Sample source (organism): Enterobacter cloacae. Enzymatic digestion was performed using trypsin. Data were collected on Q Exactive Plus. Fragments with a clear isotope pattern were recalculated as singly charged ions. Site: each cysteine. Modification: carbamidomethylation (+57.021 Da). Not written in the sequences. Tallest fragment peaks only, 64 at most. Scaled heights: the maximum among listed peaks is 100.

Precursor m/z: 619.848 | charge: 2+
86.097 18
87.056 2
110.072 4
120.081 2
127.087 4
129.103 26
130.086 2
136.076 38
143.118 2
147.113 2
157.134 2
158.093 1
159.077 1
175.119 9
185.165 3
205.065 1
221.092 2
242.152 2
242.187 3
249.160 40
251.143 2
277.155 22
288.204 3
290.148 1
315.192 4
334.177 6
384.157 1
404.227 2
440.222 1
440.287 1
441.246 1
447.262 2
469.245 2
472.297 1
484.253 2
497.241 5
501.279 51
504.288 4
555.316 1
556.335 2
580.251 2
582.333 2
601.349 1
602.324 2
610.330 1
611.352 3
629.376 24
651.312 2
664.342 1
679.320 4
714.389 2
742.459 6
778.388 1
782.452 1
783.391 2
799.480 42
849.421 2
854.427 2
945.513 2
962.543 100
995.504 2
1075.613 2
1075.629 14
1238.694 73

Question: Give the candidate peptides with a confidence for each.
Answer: YLYGIKPGATR (prob. 99%)

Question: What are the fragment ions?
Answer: 86.097 (immonium L/I) | 136.076 (immonium Y) | 158.093 (y1-NH3) | 175.119 (y1) | 221.092 (int(YG)) | 242.187 (int(IK)) | 249.160 (a2) | 251.143 (y5++) | 277.155 (b2) | 315.192 (y6++) | 334.177 (int(LYG)) | 404.227 (y4) | 440.222 (b3) | 447.262 (int(LYGI)) | 469.245 (a4) | 484.253 (y5-NH3) | 497.241 (b4) | 501.279 (y5) | 582.333 (a5) | 610.330 (b5) | 629.376 (y6) | 742.459 (y7) | 782.452 (y8-NH3) | 799.480 (y8) | 945.513 (b9-H2O) | 962.543 (y9) | 1075.629 (y10) | 1238.694 (precursor)

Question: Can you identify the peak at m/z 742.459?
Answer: m/z 742.459 is y7: the last 7 residues (IKPGATR), charge 1+.

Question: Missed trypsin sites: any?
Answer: None were missed.